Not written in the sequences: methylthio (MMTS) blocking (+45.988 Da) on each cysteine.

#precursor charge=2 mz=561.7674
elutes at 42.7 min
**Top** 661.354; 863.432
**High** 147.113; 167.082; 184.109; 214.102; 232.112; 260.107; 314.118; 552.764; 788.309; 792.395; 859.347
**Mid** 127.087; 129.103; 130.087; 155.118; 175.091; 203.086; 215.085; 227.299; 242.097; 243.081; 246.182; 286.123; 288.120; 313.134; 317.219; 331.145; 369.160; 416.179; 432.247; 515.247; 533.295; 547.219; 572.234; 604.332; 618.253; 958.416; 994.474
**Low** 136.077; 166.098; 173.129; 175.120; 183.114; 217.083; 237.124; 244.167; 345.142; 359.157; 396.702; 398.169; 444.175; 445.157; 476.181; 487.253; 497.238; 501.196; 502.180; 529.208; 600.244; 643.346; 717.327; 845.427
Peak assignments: 129.103: y1-18; 130.087: y1-17; 147.113: y1; 175.091: internal MA-28; 203.086: internal MA; 217.083: internal TD; 232.112: a2; 242.097: b2-18; 243.081: b2-17; 246.182: y2; 260.107: b2; 288.120: internal ATD; 313.134: b3-18; 314.118: b3-17; 317.219: y3; 331.145: b3; 345.142: internal GATD; 359.157: internal ATDA; 396.702: y8^2+; 432.247: y4; 444.175: b4-18; 445.157: b4-17; 501.196: b5-18; 502.180: b5-17; 533.295: y5; 552.764: prec-18^2+; 572.234: b6-18; 604.332: y6; 643.346: y7-18; 661.354: y7; 788.309: b8-18; 792.395: y8; 845.427: y9-18; 859.347: b9-18; 863.432: y9; 958.416: b10-18; 994.474: y10
Sequences that fit:
  QMAMGATDAVK, high, 99%
Chemical formula: C45H79N13O16S2; Monoisotopic mass: 1121.5209 Da; Precursor mass error: -0.6 ppm; Intensity explained: 74%; Backbone bonds with an ion: 10 of 10; Precursor neutral mass: 1121.520 Da; Residues the ladder does not order: none

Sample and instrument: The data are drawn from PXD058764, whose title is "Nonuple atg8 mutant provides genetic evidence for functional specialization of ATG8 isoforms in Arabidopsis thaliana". Sample organism: Arabidopsis thaliana. Experimental condition: strain: Col-0; material: seedlings, 7-day-old; extract: streptavidin pull-down of biotinylated proteins, on-bead trypsin digest. Protein cleavage by trypsin. Instrument: Orbitrap Exploris 480, HCD.